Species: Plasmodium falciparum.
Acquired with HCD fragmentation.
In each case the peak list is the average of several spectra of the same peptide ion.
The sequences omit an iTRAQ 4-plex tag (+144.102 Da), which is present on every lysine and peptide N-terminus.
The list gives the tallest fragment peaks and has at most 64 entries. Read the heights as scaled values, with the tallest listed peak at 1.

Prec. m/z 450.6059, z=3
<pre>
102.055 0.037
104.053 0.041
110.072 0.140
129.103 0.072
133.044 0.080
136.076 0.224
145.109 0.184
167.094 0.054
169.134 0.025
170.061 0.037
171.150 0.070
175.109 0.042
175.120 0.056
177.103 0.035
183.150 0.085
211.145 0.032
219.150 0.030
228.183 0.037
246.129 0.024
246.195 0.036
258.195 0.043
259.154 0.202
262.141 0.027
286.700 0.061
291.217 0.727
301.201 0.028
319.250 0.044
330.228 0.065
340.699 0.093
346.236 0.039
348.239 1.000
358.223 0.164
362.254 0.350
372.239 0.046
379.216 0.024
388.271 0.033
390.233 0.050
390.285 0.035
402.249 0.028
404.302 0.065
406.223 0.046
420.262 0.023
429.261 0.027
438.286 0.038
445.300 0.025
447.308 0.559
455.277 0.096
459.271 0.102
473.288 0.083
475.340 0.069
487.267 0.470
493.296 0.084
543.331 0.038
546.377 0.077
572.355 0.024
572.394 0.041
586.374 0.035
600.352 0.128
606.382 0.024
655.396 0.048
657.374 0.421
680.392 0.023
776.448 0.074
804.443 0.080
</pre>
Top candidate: NVEIGFVVGK (confident, 99%)
Mods: only the fixed ones
Formula: C57[13C]6H104N14[15N]2O16
Monoisotopic mass: 1348.7958 Da
Explained intensity: 61%
Assignments:
mz,ion
291.22,y1
348.24,y2
447.31,y3
546.38,y4
259.15,b1
358.22,b2
487.27,b3
600.35,b4
657.37,b5
804.44,b6
330.23,a2
459.27,a3
572.36,a4
776.45,a6
102.06,imm E
145.11,tag ion